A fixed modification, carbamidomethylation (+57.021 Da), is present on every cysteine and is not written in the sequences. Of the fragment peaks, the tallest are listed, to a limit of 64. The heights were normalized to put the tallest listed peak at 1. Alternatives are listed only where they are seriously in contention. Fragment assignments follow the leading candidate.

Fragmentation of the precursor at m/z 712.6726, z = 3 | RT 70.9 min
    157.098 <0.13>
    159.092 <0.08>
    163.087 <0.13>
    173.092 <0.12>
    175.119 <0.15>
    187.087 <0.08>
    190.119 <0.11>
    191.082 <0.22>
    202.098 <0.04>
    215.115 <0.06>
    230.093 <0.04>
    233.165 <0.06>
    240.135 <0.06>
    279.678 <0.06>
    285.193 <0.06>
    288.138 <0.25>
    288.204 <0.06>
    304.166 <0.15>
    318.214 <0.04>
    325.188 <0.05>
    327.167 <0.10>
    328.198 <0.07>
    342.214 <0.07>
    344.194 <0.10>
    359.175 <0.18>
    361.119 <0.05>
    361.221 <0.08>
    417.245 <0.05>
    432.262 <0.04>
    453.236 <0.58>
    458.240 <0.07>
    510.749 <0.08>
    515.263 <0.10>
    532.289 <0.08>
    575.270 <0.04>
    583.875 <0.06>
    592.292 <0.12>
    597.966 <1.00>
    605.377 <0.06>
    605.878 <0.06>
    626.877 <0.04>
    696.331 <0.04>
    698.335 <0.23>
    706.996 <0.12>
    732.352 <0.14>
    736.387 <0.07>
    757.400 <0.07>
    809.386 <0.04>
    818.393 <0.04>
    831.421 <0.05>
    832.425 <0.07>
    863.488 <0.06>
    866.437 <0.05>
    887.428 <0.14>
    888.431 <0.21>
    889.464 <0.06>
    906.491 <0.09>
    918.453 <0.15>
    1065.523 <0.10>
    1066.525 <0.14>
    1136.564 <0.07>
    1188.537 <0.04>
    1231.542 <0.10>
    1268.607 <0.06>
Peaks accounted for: 175.119 is y1 | 279.678 is y4^2 | 453.236 is y7^2 | 510.749 is y8^2 | 575.270 is y9^2 | 696.331 is y11^2 | 597.966 is y14^3 | 230.093 is b1 | 1231.542 is b9 | 757.400 is y6-NH3 | 888.431 is y7-NH3 | 202.098 is a1 | 706.996 is precursor-NH3^3 | 159.092 is immonium W
Proposed sequence: [Carbamyl]-WDPFRELEDMSERLNR [85%]
PTMs: carbamylation on the N-terminus; Formula: C91H138N28O30S; Bond coverage: 8 of 15; From protein: Heat shock protein, Hsp20 family (NITINOP_2324, A0A0S4KVD4); Protein positions: 6-21; Taxon: Candidatus Nitrospira; Observed mass: 2134.996 Da; Residues the ladder does not order: P3-R5, E6-L7, M10-E12, R13-N15

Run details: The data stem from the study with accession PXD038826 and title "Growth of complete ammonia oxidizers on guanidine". Organism of origin: Candidatus Nitrospira inopinata. Proteolysis: trypsin. For these measurements the instrument was Q Exactive HF and fragmentation was done by HCD.